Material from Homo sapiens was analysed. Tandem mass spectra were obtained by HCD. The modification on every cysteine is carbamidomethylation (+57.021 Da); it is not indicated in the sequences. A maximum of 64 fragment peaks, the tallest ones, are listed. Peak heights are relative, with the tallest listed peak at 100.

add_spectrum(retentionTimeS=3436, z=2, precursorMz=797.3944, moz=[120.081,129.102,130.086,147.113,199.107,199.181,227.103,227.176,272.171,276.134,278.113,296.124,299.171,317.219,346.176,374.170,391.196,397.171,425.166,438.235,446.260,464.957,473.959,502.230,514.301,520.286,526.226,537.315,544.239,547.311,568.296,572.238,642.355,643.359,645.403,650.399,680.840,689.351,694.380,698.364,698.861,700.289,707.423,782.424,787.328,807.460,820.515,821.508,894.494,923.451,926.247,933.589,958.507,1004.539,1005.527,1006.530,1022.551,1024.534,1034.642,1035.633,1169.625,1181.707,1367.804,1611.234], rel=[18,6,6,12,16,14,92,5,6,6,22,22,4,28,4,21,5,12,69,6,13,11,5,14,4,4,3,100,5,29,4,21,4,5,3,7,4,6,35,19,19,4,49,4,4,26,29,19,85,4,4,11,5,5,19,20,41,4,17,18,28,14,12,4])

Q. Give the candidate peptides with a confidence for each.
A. (-17.03)-QSPEFQSLFTEGLK [99%]

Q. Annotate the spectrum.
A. [(147.113, "y1+"), (317.219, "y3+"), (446.260, "y4+"), (547.311, "y5+"), (694.380, "y6+"), (807.460, "y7+"), (894.494, "y8+"), (1022.551, "y9+"), (1169.625, "y10+"), (698.364, "y12++"), (296.124, "b3+"), (425.166, "b4+"), (572.238, "b5+"), (700.289, "b6+"), (787.328, "b7+"), (129.102, "y1-H2O+"), (130.086, "y1-NH3+"), (1004.539, "y9-H2O+"), (1005.527, "y9-NH3+"), (689.351, "y12-H2O++"), (278.113, "b3-H2O+"), (397.171, "a4+"), (544.239, "a5+"), (199.107, "int. PE-CO"), (227.103, "int. PE"), (276.134, "int. FQ"), (374.170, "int. PEF"), (502.230, "int. PEFQ"), (120.081, "imm F"), (698.861, "y12++ isotope"), (1006.530, "y9-NH3+ isotope")]

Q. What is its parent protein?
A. CCA tRNA nucleotidyltransferase 1, mitochondrial (TRNT1, Q96Q11), residues 33 to 46.